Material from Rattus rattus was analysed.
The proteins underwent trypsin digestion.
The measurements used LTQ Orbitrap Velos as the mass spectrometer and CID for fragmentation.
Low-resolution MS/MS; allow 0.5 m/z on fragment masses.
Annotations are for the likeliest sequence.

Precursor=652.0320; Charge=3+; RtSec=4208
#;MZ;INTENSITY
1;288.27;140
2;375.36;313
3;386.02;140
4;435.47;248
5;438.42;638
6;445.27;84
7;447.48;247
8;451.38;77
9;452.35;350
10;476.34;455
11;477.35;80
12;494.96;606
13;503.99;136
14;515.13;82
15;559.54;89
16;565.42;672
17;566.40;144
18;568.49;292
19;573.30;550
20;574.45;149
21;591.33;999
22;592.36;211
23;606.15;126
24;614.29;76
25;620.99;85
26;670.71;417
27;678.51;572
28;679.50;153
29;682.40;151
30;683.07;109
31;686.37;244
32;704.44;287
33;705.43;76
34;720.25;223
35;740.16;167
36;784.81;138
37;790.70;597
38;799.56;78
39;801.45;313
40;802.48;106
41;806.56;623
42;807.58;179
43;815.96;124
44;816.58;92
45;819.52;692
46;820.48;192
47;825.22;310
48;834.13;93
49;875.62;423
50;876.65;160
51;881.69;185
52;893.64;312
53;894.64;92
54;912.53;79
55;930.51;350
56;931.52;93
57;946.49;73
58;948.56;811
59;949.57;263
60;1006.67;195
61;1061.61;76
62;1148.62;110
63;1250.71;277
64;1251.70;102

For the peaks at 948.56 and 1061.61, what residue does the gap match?
The separation is 113.05, consistent with leucine or isoleucine (L/I) at residue mass 113.08.

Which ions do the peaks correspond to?
y2 +LR at 288.27; y3 +S at 375.36; y4 +T at 476.34; y5 +D at 591.33; y6 +L at 704.44; y7 +D at 819.52; y8 +E at 948.56; y9 +L at 1061.61; y10 +S at 1148.62; b1 +(itraq8)-F at 452.35; b2 +L at 565.42; b3 +L at 678.51; b4 +Q at 806.56; b5 +S at 893.64; b5++ at 447.48; b6 +L at 1006.67; b6++ at 503.99; b7++ +E at 568.49; b8 +D at 1250.71; b9++ +L at 682.40; b10++ +D at 740.16; b11++ +T at 790.70; b12++ +S at 834.13; b5-H2O at 875.62; b7-H2O++ at 559.54; b12-H2O++ at 825.22; b13-H2O++ at 881.69; y12-H2O++ or y6-H2O at 686.37; y4 isotope at 477.35; b2 isotope at 566.40; y5 isotope at 592.36; b3 isotope at 679.50; y6 isotope at 705.43; b4 isotope at 807.58; y7 isotope at 820.48; b5-H2O isotope at 876.65; b5 isotope at 894.64; y8 isotope at 949.57; b8 isotope at 1251.70

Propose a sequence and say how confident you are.
(itraq8)-FLLQSLEDLDTSLR
Certainty: 99%

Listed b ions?
b1, b2, b3, b4, b5, b6, b7, b8, b9, b10, b11 and b12.

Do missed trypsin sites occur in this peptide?
None were missed.